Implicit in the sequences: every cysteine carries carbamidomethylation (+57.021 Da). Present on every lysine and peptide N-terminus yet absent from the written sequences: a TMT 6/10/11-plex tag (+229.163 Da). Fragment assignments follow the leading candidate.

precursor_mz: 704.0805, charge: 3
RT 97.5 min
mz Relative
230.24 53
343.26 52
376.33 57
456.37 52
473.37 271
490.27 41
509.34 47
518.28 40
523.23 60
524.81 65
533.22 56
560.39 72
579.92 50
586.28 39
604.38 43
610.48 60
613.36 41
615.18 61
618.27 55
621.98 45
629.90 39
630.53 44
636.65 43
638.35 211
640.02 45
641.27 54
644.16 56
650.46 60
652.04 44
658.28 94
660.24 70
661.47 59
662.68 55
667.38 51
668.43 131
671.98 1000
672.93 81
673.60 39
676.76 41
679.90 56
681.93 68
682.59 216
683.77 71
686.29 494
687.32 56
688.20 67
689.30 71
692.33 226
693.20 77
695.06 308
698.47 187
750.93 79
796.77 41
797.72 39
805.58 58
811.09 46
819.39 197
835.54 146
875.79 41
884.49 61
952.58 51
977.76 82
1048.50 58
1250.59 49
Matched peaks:
m/z 376.33: y1 +K
m/z 473.37: y2 +P
m/z 610.48: y3 +H
m/z 952.58: y6 +NNN
m/z 638.35: y9++ +PIL
m/z 884.49: y14++
m/z 343.26: b1 +L
m/z 698.47: b5
m/z 835.54: b6 +H
m/z 579.92: b9++ +PIL
m/z 750.93: b12++ +NNN
m/z 819.39: b13++ +H
m/z 509.34: b3-H2O
Rank 1: LLANGHPILNNNHPK (very strong)
Calculated monoisotopic mass: 2109.2213 Da
Precursor error: -0.8 ppm
Share of listed intensity explained: 23%
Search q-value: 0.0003
Source protein: Ceramide synthase 2 (Cers2, Q924Z4)
Position in protein: 364-378
Species: Mus musculus
Observed mass: 2109.220 Da
Order taken from the database: L2-G5, P7-L9

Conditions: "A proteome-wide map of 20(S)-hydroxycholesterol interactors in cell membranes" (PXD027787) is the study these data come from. Sample: Mus musculus. The sample: strain: NIH3T3; material: cell lysate; extract: biotinylated 20(S)-hydroxycholesterol probe pulldown; method: TMT6plex labelling, real-time search. Digested with trypsin. Method used for fragmentation: CID. The fragment scans are low resolution (about ±0.5 m/z).